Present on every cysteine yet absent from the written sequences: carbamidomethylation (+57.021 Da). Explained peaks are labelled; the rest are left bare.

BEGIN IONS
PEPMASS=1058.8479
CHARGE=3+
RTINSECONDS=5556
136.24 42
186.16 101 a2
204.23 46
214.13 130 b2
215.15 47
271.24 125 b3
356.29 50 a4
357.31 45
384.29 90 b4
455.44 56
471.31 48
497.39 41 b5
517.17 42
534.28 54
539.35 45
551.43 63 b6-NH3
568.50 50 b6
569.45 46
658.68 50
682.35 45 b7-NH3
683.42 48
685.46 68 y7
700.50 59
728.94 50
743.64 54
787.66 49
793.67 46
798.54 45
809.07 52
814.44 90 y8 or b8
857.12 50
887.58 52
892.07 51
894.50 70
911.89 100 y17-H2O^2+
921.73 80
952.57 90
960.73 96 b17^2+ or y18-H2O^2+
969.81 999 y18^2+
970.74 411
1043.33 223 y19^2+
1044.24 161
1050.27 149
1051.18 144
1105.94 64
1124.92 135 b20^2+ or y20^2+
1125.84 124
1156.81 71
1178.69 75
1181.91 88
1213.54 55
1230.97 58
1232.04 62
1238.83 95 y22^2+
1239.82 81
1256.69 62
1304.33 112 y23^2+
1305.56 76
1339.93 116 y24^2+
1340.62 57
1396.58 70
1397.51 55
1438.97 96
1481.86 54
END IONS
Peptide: NVGILAMDIYFPPTCVQQEALEAHDGASK (strong)
Precursor error: +1.8 ppm
Cleavages seen: 9 of 28
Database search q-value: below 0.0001
Observed mass: 3173.522 Da

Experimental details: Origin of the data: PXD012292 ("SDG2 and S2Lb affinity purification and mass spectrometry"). Taxonomy: Arabidopsis thaliana. Sample details: material: seedlings; time: 10 days old. Cleaved with trypsin. The data come from Orbitrap Fusion. Fragments were measured at unit resolution, so match them within 0.5 m/z.